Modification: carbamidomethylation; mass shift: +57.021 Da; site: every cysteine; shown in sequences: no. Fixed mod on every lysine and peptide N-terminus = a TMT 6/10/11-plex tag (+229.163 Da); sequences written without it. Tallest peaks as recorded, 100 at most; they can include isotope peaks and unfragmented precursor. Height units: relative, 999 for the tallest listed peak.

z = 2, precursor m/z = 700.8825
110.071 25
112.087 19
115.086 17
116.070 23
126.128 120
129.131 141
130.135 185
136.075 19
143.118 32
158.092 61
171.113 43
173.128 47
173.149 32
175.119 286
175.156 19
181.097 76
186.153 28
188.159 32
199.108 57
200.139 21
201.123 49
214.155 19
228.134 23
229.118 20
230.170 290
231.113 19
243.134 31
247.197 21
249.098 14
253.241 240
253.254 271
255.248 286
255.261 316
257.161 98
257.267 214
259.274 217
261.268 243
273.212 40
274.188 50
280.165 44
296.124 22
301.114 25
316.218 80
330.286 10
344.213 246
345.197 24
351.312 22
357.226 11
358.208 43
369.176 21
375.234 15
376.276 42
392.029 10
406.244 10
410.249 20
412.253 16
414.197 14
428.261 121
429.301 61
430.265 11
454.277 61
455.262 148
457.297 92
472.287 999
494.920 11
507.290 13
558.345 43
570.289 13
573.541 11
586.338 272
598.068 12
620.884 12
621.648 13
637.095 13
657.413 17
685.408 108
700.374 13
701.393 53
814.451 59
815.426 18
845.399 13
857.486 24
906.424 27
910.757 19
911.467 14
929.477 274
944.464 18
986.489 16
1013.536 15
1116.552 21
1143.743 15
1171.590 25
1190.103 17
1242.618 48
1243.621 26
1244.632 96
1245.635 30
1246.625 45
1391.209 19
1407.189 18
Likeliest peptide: NIEVEDPTVR 0.99
Modified residues: only the fixed ones
Elemental formula: C57[13C]4H102N15[15N]O21
Monoisotopic mass: 1399.7510 Da
Precursor mass error: -0.4 ppm
Share of listed intensity explained: 57%
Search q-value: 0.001
Species: Mytilus galloprovincialis
Neutral mass: 1399.750 Da
Order taken from the database: none
Fragment matches: {"112.087": "imm. R-NH3", "126.128": "reporter ion", "129.131": "reporter ion", "130.135": "reporter ion", "158.092": "y1-NH3", "171.113": "int(PT-CO)", "173.128": "int(TV-CO)", "175.119": "y1", "181.097": "int(PT-H2O)", "199.108": "int(PT)", "201.123": "int(TV)", "229.118": "int(EV)", "230.170": "intact tag", "243.134": "int(IE)", "257.161": "y2-NH3", "274.188": "y2", "316.218": "a1", "344.213": "b1", "357.226": "y3-H2O", "358.208": "y3-NH3", "375.234": "y3", "429.301": "a2", "454.277": "y4-H2O", "455.262": "y4-NH3", "457.297": "b2", "472.287": "y4", "558.345": "a3", "570.289": "y5-NH3", "586.338": "b3", "657.413": "a4", "685.408": "b4", "814.451": "b5", "815.426": "y7", "911.467": "b6-H2O", "929.477": "b6", "944.464": "y8"}

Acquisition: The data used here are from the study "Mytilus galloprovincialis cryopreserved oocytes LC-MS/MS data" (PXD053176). Source species: Mytilus galloprovincialis. Recorded for this sample: material: oocytes; multiplexed conditions: seawater control, DMSO 1.5 M, ethylene glycol 1.5 M, each cryoprotectant with flash freezing or monitored slow freezing; fraction: 1. Peptides were generated by digestion with trypsin. Spectra from LTQ Orbitrap Elite.